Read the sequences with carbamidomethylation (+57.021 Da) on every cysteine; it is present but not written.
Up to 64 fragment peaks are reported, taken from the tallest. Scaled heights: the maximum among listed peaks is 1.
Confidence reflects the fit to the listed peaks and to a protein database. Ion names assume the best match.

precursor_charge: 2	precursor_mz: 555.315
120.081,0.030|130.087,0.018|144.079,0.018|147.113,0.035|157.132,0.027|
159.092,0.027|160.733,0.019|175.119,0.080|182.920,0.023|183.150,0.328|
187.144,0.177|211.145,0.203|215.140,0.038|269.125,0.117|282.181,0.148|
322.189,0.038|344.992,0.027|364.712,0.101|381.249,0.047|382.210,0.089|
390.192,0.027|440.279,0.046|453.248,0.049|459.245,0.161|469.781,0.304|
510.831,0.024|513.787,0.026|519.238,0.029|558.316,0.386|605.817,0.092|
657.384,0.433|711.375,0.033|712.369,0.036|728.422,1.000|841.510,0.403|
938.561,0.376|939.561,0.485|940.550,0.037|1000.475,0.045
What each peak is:
- 728.422: y6
- 657.384: y5
- 841.510: y7
- 558.316: y4
- 938.561: y8
- 183.150: internal-PL-28
- 469.781: y8(2+)
- 211.145: internal-PL
- 459.245: y3
- 282.181: internal-APL
- 269.125: b3
- 364.712: y6(2+)
- 382.210: b4
- 175.119: y1
- 453.248: b5
- 381.249: internal-PLAV
- 322.189: y2
- 120.081: imm. F
- 144.079: a2
Best hit: (carb)-GAPLAVVHFR, probability 0.85 or something unlisted, probability 0.15
Mods: carbamylation on the N-terminus; Theoretical neutral mass: 1108.6142 Da; Intensity explained: 77%; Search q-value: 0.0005; Protein match: Large ribosomal subunit protein uL2 (RpL8, Q95V39); Organism: Spodoptera frugiperda; Observed mass: 1108.615 Da; Order not shown by the fragments: G1-A2

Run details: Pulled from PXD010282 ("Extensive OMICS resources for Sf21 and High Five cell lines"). The study covers Spodoptera frugiperda and Trichoplusia ni. The sample: strain: High Five; material: cells; extract: tryptic peptides, high pH reversed-phase prefractionated; method: MaxQuant Andromeda peak list, HCD FTMS. Enzymatic digestion was performed using trypsin. Fragment peaks have been charge-reduced to 1+ wherever their charge could be determined.